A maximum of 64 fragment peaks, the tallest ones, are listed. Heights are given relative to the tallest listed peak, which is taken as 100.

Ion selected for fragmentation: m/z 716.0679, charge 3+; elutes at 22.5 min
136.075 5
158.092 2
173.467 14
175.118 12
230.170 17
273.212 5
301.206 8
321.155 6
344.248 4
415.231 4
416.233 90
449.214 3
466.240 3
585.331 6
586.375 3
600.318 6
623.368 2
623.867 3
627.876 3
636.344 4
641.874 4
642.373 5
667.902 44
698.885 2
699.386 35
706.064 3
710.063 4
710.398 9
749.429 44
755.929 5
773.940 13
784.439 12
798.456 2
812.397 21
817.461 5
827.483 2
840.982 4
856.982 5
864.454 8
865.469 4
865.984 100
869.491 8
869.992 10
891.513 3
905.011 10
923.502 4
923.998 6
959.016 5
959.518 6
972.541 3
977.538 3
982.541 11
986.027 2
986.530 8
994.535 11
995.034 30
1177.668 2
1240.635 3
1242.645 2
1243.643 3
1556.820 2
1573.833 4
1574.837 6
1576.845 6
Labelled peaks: 136.075 is Imm-Y | 158.092 is y1-NH3 | 175.118 is y1 | 230.170 is whole tag | 273.212 is a1 | 301.206 is b1 | 321.155 is y2-NH3 | 416.233 is b2 | 449.214 is y4-NH3 | 466.240 is y4 | 585.331 is b7++ | 586.375 is int(DK(tmt)I) | 600.318 is b4 | 636.344 is y6 | 641.874 is b8++ | 642.373 is b8++ M+1 | 667.902 is y10++ | 699.386 is b9++ | 710.063 is parent-H2O+++ | 710.398 is parent-NH3+++ | 749.429 is y7 | 755.929 is b10++ | 773.940 is y12++ | 784.439 is b11++ | 798.456 is int(PDK(tmt)ID) | 812.397 is b6 | 817.461 is y13++ | 840.982 is b12++ | 856.982 is y14-H2O++ | 864.454 is y8 | 865.984 is y14++ | 869.491 is b13++ | 869.992 is b13++ M+1 | 905.011 is b14++ | 923.502 is y15++ | 923.998 is y15++ M+1 | 977.538 is y9
Interpretation: (tmt)-ADPSPDK(tmt)IDLGIGAYR (99%)
Modifications: a TMT 6/10/11-plex tag on the N-terminus and a TMT 6/10/11-plex tag on K7
Theoretical neutral mass: 2145.1836 Da
Mass error: -0.8 ppm
Cleavages seen: 14 of 15
From protein: Aspartate aminotransferase (CTHT_0031520, G0S4M3)
Position in protein: 63-78
Taxon: Chaetomium thermophilum
Order not shown by the fragments: P5-D6

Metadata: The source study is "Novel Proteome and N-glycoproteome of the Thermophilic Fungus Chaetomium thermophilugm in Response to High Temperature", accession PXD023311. Material from Thermochaetoides thermophila was analysed. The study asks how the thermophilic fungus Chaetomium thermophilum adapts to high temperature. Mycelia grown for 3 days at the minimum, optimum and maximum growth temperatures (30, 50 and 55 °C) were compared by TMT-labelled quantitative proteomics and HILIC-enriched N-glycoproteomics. The proteins underwent trypsin digestion. How were the spectra acquired? On Q Exactive Plus, using HCD.